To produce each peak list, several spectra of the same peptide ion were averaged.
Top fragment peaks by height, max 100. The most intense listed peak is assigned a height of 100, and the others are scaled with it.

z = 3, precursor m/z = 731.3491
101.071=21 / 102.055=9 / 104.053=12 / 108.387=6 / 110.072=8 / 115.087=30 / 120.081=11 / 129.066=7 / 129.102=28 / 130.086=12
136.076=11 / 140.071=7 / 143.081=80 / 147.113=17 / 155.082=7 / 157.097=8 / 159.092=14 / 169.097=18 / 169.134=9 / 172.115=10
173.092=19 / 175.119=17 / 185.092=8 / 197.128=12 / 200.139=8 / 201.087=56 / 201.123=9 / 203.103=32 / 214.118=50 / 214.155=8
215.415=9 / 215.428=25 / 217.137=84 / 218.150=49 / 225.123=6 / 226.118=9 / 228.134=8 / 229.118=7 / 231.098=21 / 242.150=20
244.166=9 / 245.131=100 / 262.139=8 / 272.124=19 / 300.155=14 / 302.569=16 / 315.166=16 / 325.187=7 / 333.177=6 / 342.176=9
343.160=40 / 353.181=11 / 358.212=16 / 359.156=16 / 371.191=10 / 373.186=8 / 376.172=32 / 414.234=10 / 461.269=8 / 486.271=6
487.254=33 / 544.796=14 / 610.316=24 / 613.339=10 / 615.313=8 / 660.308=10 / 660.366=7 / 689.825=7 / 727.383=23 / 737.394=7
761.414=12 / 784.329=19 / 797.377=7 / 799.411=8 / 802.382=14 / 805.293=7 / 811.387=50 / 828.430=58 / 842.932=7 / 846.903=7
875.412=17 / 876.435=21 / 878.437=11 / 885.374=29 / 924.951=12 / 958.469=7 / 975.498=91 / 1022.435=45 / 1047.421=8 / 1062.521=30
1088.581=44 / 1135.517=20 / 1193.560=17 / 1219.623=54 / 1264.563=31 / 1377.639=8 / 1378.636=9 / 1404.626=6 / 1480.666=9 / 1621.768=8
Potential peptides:
* AAAEVGAPF(deam)IEIHTGC(cam)YADAK - confident, 99%
Modifications: deamidation on F9 and carbamidomethylation on C16
Elemental formula: C97H146N24O32S
Monoisotopic mass: 2191.0256 Da
Explained intensity: 32%
Backbone bonds with an ion: 12 of 20
Taxon: Escherichia coli
Order taken from the database: V5-F9, G15-A18
Peaks accounted for: y1 (147.113) | y2 (218.150) | y3 (333.177) | y7 (784.329) | y8 (885.374) | y9 (1022.435) | y10 (1135.517) | y11 (1264.563) | y12 (1377.639) | y18+++ (660.308) | b2 (143.081) | b3 (214.118) | b4 (343.160) | y1-H2O (129.102) | y1-NH3 (130.086) | y2-H2O (200.139) | y2-NH3 (201.123) | y3-H2O (315.166) | b9-H2O (797.377) | a2 (115.087) | int(GAP) (226.118) | int(VGA) (228.134) | int(AAE) (272.124) | int(AEV) (300.155) | int(VGAP) (325.187) | int(AAEV) (371.191) | Imm-E (102.055) | Imm-H (110.072) | Imm-F (120.081) | Imm-Y (136.076) | y12 iso1 (1378.636)

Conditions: Sample species: Escherichia coli. The spectra were recorded with HCD fragmentation.